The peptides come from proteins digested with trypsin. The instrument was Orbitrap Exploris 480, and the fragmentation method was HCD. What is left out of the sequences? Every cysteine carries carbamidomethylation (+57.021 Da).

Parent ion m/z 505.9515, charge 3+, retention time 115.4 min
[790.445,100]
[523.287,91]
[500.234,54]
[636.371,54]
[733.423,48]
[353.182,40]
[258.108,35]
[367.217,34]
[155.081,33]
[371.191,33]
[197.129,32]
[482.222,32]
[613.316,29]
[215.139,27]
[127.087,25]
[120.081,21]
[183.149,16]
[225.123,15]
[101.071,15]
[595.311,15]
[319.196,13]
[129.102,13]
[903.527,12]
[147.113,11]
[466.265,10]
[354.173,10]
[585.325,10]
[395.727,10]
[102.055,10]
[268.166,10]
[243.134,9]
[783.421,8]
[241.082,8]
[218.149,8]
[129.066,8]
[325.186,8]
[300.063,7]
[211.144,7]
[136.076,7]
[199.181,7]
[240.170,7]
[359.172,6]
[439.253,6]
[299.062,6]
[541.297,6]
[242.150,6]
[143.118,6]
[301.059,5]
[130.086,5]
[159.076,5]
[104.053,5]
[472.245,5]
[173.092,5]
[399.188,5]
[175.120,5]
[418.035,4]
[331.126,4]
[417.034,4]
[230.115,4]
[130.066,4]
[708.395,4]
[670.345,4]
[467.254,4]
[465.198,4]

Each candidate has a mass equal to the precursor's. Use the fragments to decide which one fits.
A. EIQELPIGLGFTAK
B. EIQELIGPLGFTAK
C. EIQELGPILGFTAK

EIQELIGPLGFTAK, listed as B. The counts of b and y ions that match are 11 for A, 16 for B and 12 for C.

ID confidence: 0.99
Ion assignments: 101.07 Imm-Q | 102.06 a(1) | 120.08 Imm-F | 127.09 internal GP-28 | 129.10 y(1)-18 | 130.09 y(1)-17 | 147.11 y(1) | 155.08 internal GP | 173.09 internal TA | 183.15 internal PL-28 | 211.14 internal PL | 215.14 a(2) | 218.15 y(2) | 225.12 b(2)-18 | 230.12 internal QE-28 | 242.15 internal IQ | 243.13 b(2) | 258.11 internal QE | 268.17 internal IGP | 319.20 y(3) | 325.19 internal GPLG | 353.18 b(3)-18 | 367.22 y(7)^2 | 371.19 b(3) | 395.73 y(8)^2 | 466.27 y(4) | 482.22 b(4)-18 | 500.23 b(4) | 523.29 y(5) | 585.33 a(5) | 595.31 b(5)-18 | 613.32 b(5) | 636.37 y(6) | 708.40 b(6)-18 | 733.42 y(7) | 783.42 b(7) | 790.45 y(8) | 903.53 y(9)